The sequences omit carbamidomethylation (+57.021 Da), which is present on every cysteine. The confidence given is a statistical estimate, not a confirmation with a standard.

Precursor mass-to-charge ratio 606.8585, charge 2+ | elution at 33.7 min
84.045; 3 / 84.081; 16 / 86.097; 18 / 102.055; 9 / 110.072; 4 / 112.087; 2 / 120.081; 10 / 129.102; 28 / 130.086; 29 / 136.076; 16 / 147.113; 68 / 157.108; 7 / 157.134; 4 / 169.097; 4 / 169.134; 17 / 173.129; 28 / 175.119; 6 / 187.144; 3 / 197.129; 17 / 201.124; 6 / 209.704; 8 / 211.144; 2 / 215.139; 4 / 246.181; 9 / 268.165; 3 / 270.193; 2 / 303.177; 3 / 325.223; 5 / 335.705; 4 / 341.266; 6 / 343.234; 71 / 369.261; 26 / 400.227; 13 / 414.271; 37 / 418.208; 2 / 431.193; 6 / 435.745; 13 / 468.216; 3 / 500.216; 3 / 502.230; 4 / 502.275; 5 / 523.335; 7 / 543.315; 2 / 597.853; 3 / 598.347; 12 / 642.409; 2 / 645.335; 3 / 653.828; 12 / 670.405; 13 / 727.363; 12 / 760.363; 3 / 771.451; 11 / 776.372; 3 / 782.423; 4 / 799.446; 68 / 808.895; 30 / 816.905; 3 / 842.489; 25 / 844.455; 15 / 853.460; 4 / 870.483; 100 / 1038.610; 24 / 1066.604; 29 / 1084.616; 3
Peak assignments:
84.05: imm E-H2O
84.08: imm K-NH3
86.10: imm L/I
102.06: imm E
112.09: imm R-NH3
120.08: imm F
129.10: y1-H2O+
130.09: y1-NH3+
147.11: y1+
169.10: int(AP)
169.13: int(VP-CO)
197.13: int(VP)
246.18: y2+
268.17: int(APV)
270.19: b2+
325.22: y3-H2O+
335.71: b6++
341.27: a3+
343.23: y3+
369.26: b3+
400.23: b7++
414.27: y4+
431.19: int(PGFE)
435.75: b8++
502.23: int(PGFEA)
523.34: b5+
543.32: y5+
597.85: precursor-H2O++
598.35: precursor-NH3++
642.41: a6+
670.41: b6+
771.45: a7+
782.42: b7-NH3+
799.45: b7+
842.49: a8+
844.46: y8+
853.46: b8-NH3+
870.48: b8+
1038.61: a10+
1066.60: b10+
Match: RLVPGFEAPVK
Certainty: 99%
Chemical formula: C57H93N15O14
Calculated monoisotopic mass: 1211.7026 Da
Precursor error: -0.2 ppm
Cleavages seen: 8 of 10
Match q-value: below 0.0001
From protein: Glutamine synthetase (glnA1, Q0K990)
Protein positions: 324-334
Precursor neutral mass: 1211.702 Da
Residues the ladder does not order: R1-L2, P4-G5

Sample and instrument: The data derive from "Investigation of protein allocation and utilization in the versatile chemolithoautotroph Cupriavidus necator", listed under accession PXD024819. Source organism: Cupriavidus necator H16. The sample: strain: H16 (DSM 428); genome: GCA_000009285.2; material: whole cells; setting: chemostat steady state; medium: minimal medium, ammonium limitation (fructose carbon source); dilution rate: 0.20 per hour. Digestion of the proteins employed trypsin. How were the spectra acquired? On Q Exactive HF, using HCD.